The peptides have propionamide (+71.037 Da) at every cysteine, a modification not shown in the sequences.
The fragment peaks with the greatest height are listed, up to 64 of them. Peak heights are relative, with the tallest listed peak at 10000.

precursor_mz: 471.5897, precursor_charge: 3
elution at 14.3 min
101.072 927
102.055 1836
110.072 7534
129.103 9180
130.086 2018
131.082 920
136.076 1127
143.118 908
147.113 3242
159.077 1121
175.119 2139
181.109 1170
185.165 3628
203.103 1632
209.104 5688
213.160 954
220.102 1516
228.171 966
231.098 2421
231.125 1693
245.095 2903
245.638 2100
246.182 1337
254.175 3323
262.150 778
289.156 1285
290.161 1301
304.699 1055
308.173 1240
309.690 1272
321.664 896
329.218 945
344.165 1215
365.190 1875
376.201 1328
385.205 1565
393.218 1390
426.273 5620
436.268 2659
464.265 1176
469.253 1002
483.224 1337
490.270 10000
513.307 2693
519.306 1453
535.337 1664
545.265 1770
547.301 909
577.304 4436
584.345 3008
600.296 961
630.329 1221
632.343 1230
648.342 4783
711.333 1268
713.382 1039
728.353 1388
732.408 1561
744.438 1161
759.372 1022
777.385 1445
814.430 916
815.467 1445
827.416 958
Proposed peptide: VKHAVTEASPM(ox)VK
Assignment confidence: 99%
PTMs: oxidation on M11; Formula: C61H105N17O19S; Matched intensity: 57%; Bonds covered: 10 of 12; Measured neutral mass: 1411.747 Da; Order not shown by the fragments: V1-K2, H3-A4
Fragment matches: 102.055 -> E immonium; 110.072 -> H immonium; 129.103 -> y(1)-H2O; 130.086 -> y(1)-NH3; 147.113 -> y(1); 228.171 -> b(2); 245.638 -> y(4)(2+); 246.182 -> y(2); 289.156 -> y(5)(2+); 308.173 -> HAV internal; 309.690 -> b(6)-H2O(2+); 329.218 -> y(3)-CH4SO; 344.165 -> PM(ox)V internal; 393.218 -> y(3); 426.273 -> y(4)-CH4SO; 436.268 -> b(4); 490.270 -> y(4); 513.307 -> y(5)-CH4SO; 535.337 -> b(5); 577.304 -> y(5); 584.345 -> y(6)-CH4SO; 630.329 -> y(6)-H2O; 648.342 -> y(6); 713.382 -> y(7)-CH4SO; 759.372 -> y(7)-H2O; 777.385 -> y(7); 814.430 -> y(8)-CH4SO

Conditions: The peptides come from proteins digested with trypsin. The instrument in this experiment was Q Exactive.